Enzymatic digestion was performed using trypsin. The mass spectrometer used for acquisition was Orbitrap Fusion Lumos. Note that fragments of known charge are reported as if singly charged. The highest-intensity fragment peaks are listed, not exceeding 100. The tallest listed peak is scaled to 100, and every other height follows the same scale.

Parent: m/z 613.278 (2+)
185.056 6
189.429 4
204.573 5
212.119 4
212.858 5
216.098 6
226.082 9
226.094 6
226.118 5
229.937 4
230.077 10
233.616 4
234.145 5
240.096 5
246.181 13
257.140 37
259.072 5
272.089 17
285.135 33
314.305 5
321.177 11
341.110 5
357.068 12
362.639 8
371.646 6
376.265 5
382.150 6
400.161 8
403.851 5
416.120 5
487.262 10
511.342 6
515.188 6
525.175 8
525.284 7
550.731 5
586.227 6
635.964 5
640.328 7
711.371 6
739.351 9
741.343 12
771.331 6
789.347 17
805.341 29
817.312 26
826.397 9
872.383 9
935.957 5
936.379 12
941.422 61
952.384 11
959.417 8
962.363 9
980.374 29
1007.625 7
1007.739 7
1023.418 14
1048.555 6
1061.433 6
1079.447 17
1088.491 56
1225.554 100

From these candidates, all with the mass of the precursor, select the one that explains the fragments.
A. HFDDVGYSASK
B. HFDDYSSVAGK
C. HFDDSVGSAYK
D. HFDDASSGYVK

D
How many b and y ions match? 9 for A, 8 for B, 8 for C and 13 for D.

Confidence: confident
Ion assignments:
parent	1225.554
y9	941.422
y10	1088.491
a2	257.140
b2	285.135
b9	980.374
b8	817.312
b10	1079.447
y2	246.181
a9	952.384
b9-H2O	962.363
y8	826.397
b3	400.161
y6	640.328
b10-H2O	1061.433
b4	515.188
y7	711.371
b3-H2O	382.150
b5	586.227
b7-H2O++	371.646